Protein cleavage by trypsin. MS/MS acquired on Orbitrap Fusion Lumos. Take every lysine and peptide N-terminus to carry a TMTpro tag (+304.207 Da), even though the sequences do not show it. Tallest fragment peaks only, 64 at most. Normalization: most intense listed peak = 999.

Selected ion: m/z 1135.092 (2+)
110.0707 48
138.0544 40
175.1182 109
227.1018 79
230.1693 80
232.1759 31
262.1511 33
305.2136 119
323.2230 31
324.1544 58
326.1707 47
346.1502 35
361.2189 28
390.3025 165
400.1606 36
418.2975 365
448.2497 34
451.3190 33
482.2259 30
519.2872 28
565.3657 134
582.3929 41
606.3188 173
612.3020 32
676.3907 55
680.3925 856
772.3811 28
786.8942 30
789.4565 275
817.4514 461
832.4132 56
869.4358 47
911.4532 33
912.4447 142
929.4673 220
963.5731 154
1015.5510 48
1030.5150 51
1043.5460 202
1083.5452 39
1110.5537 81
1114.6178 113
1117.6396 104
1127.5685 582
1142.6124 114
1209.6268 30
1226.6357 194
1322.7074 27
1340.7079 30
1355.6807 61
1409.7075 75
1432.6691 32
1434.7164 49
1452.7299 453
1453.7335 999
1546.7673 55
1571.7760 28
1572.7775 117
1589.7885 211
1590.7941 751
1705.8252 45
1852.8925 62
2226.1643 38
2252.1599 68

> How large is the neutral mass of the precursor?
In daltons, 2268.169, from (m/z − 1.00728) × 2.

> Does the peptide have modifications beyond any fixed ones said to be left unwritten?
No, none.

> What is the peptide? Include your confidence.
LFDHPEVPTPPESASVSR
Assignment confidence: 0.99

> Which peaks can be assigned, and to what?
m/z 110.0707: imm H
m/z 175.1182: y_1
m/z 227.1018: int PE
m/z 262.1511: y_2
m/z 305.2136: intact tag
m/z 324.1544: int PPE
m/z 326.1707: int PEV
m/z 361.2189: y_3
m/z 390.3025: a_1
m/z 400.1606: int FDH
m/z 418.2975: b_1
m/z 448.2497: y_4
m/z 482.2259: int PPESA
m/z 519.2872: y_5
m/z 565.3657: b_2
m/z 606.3188: y_6
m/z 680.3925: b_3
m/z 789.4565: a_4
m/z 817.4514: b_4
m/z 832.4132: y_8
m/z 912.4447: y_9-17
m/z 929.4673: y_9
m/z 1015.5510: a_6
m/z 1030.5150: y_10
m/z 1043.5460: b_6
m/z 1114.6178: a_7
m/z 1127.5685: y_11
m/z 1142.6124: b_7
m/z 1226.6357: y_12
m/z 1322.7074: b_9-18
m/z 1340.7079: b_9
m/z 1355.6807: y_13
m/z 1434.7164: y_14-18
m/z 1452.7299: y_14
m/z 1571.7760: y_15-18
m/z 1589.7885: y_15

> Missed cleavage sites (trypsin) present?
None.

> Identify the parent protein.
Fatty acid synthase (Fasn, P19096), residues 968 to 985.

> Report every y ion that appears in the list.
y1, y2, y3, y4, y5, y6, y8, y9, y10, y11, y12, y13, y14 and y15.

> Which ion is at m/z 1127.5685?
What appears at m/z 1127.5685 is y_11, namely the last 11 residues (PTPPESASVSR), charge 1+.